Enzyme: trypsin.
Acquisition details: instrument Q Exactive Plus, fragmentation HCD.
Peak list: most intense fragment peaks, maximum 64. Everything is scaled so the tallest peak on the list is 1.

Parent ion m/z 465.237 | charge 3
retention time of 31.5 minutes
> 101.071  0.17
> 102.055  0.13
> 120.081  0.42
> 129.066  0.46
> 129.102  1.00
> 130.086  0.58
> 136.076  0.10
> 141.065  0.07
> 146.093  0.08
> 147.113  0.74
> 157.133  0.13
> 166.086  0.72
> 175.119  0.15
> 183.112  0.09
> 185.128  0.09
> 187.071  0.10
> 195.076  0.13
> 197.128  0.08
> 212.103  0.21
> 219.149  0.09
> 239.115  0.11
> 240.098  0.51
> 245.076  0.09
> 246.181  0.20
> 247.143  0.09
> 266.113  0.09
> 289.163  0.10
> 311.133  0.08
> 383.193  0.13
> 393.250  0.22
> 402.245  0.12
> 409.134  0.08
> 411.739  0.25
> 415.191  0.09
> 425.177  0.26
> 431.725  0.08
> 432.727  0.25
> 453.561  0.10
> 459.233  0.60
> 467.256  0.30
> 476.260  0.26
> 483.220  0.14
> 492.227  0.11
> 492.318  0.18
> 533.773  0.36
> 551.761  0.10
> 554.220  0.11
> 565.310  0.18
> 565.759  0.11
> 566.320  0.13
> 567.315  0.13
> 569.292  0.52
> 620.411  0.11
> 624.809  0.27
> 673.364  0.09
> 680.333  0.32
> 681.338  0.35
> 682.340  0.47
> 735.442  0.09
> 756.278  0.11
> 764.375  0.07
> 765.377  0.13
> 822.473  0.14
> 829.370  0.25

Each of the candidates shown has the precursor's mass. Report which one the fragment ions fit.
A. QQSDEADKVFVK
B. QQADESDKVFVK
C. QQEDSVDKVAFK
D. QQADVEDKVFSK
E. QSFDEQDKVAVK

QQADESDKVFVK, candidate B. Looking at matched b and y ions, we get 8 for A, 12 for B, 3 for C, 4 for D and 2 for E.

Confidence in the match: 99%
Assignments:
101.071	a1
102.055	E immonium
120.081	F immonium
129.102	y1-H2O
130.086	y1-NH3
147.113	y1
187.071	AD internal
197.128	y3²⁺
219.149	VF-CO internal
239.115	b2-H2O
240.098	b2-NH3
245.076	DE internal
246.181	y2
247.143	VF internal
311.133	b3-NH3
393.250	y3
411.739	y7²⁺
425.177	b4-H2O
459.233	precursor-H2O³⁺
467.256	y8-H2O²⁺
476.260	y8²⁺
492.227	b9-H2O²⁺
492.318	y4
533.773	y9²⁺
554.220	b5-H2O
565.759	b10-H2O²⁺
569.292	y10²⁺
620.411	y5
624.809	y11-NH3²⁺
735.442	y6
756.278	b7-H2O
822.473	y7